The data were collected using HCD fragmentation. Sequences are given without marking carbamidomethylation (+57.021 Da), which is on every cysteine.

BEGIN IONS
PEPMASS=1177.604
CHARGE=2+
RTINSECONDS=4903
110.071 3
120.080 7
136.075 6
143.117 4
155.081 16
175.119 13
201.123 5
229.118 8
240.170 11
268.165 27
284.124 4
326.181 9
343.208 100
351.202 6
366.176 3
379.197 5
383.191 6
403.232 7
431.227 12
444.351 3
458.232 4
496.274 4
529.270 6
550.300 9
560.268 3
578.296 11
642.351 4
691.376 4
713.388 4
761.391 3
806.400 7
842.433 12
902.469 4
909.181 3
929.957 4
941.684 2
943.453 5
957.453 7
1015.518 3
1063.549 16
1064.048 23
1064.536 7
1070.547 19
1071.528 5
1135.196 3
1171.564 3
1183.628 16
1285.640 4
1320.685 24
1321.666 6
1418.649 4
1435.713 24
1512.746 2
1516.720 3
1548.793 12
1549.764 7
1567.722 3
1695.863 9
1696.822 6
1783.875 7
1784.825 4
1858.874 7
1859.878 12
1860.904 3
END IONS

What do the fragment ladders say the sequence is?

With a charge of 2+, the precursor at m/z 1177.604 amounts to 2353.193 Da as a neutral molecule.

We read the y series from the C-terminus, starting from water plus a proton (19.018):
y1 175.119: +156.101 = R
y3 343.208: +168.089 = a gap, perhaps A + P
y4 458.232: +115.024 = D
y5 529.270: +71.038 = A
y6 642.351: +113.081 = L/I
y7 713.388: +71.037 = A
y8 842.433: +129.045 = E
y9 957.453: +115.020 = D
y10 1070.547: +113.094 = L/I
y11 1183.628: +113.081 = L/I
y12 1320.685: +137.057 = H
y13 1435.713: +115.028 = D
y14 1548.793: +113.080 = L/I
y15 1695.863: +147.070 = F
MH+ minus the last y ion: 658.34 = an unread stretch

b ions: N-terminus first, starting mass one proton (1.007):
b2 229.118: +228.111 = a gap, perhaps D + L/I, or E + V, or M + P
b4 383.191: +154.073 = a gap, perhaps G + P
b5 496.274: +113.083 = L/I
b7 806.400: +310.126 = a gap, perhaps F + Y
b? 1171.564: +365.164 = an unread stretch
b? 1512.746: +341.182 = an unread stretch

Between the cleavages of b 496.274 and y 1695.863, by the precursor mass: 163.07 = Y

These steps get as far as {228.111}{154.073}LYFLDHLLDEALAD{168.089}R, leaving the gaps open. Mass does not tell L from I, so L stands for either.

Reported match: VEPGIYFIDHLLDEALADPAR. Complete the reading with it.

The gap of 228.111 is VE, calculated 228.111.
The gap of 154.073 is PG, calculated 154.074.
The gap of 168.089 is PA, calculated 168.090.
Total: 2353.195 Da calculated, 2353.193 Da from the precursor.

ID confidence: 99%
Fragment annotation: imm(H) 110.071, imm(F) 120.080, imm(Y) 136.075, int PG 155.081, y1 175.119, a2 201.123, b2 229.118, int PGI 268.165, int EPG 284.124, y3-NH3 326.181, y3 343.208, int IDH 366.176, b4 383.191, int PGIY 431.227, y4 458.232, b5 496.274, y5 529.270, int PGIYF 578.296, y6 642.351, int PGIYFI 691.376, y7 713.388, b7 806.400, y8 842.433, y16++ 929.957, y9 957.453, y19++ 1063.549, y19++ isotope 1064.048, y10 1070.547, b10 1171.564, y11 1183.628, y12 1320.685, y13 1435.713, b13 1512.746, y14 1548.793, y15 1695.863